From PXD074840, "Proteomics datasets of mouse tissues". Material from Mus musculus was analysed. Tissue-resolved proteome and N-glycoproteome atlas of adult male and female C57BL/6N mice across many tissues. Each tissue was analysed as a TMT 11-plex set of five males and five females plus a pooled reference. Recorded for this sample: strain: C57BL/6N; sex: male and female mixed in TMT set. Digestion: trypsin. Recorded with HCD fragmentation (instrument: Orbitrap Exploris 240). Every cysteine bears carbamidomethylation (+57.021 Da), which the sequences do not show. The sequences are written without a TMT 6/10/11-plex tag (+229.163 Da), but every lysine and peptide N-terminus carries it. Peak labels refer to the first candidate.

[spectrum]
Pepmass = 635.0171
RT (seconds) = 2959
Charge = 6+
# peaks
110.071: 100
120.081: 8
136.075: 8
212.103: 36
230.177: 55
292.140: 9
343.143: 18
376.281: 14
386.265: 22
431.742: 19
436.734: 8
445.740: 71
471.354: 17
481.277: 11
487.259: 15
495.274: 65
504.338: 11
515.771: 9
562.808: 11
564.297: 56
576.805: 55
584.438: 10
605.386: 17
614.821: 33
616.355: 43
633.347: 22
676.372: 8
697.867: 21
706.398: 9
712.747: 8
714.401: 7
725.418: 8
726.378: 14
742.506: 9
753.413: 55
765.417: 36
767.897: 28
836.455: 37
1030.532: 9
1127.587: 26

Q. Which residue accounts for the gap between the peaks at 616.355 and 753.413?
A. The two peaks differ by 137.058; this matches histidine (H), residue mass 137.059.

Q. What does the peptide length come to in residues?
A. 28 amino acid residues.

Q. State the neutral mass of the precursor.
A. It comes to 3804.059 Da, via (m/z − 1.00728) × 6.

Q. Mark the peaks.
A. {"376.28": "y1 +K", "504.34": "y2 +Q", "605.39": "y3 +T", "765.42": "y4 +C", "836.46": "y5 +A", "487.26": "y6++ +H", "1030.53": "y7 +G", "515.77": "y7++", "1127.59": "y8 +P", "564.30": "y8++", "614.82": "y9++ +T", "676.37": "y14+++", "616.36": "b4", "753.41": "b5 +H", "445.74": "b6++ +H", "495.27": "b7++ +V", "576.81": "b8++ +Y", "633.35": "b9++ +L", "697.87": "b10++ +E", "726.38": "b11++ +G", "712.75": "b15+++", "436.73": "b6-H2O++", "767.90": "b12-H2O++", "725.42": "a5", "212.10": "internal PN", "292.14": "internal PGH", "343.14": "internal PNM", "471.35": "internal LK", "584.44": "internal LLK", "110.07": "immonium H", "136.08": "immonium Y"}

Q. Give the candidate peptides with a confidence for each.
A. {"ALSDHHVYLEGTLLKPNMVTPGHACTQK": "99%"}